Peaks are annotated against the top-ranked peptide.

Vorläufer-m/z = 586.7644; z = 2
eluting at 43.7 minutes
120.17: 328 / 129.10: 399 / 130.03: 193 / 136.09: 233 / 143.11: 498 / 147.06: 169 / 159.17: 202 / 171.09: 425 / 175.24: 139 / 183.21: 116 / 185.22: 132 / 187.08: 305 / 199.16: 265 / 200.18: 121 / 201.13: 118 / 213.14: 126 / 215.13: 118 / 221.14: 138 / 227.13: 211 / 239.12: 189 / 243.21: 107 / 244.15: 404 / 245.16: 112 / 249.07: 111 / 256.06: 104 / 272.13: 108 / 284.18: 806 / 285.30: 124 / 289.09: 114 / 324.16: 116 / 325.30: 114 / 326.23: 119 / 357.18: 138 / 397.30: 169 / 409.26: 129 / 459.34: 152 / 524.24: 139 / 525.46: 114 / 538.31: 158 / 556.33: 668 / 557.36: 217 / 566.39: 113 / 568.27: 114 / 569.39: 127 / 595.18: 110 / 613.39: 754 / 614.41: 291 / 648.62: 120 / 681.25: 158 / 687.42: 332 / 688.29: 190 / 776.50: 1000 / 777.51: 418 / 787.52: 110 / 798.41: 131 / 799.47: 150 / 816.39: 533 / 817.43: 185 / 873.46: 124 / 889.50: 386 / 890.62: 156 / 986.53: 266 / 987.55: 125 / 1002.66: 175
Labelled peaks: 175.24: y1 | 409.26: y3 | 524.24: y4 | 687.42: y5 | 816.39: y6 | 986.53: y8 | 187.08: b2 | 244.15: b3 | 357.18: b4 | 798.41: y6-H2O | 159.17: a2 | 120.17: immonium F | 136.09: immonium Y | 688.29: y5 M+1 | 817.43: y6 M+1 | 987.55: y8 M+1
Peptide call: DAGLEYDFSR
How sure: 99%
Calculated mass: 1171.5146 Da | Precursor error: -0.3 ppm | Explained intensity: 26% | Neutral mass: 1171.514 Da

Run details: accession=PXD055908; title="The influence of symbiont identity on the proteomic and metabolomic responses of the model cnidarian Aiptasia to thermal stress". Sampled organism(s): Exaiptasia diaphana. The sample: material: host tissue fraction (symbionts removed). Protease for the digest: trypsin. Spectra from Orbitrap Fusion Lumos, fragmentation method HCD. Expect fragment mass errors of up to 0.5 m/z.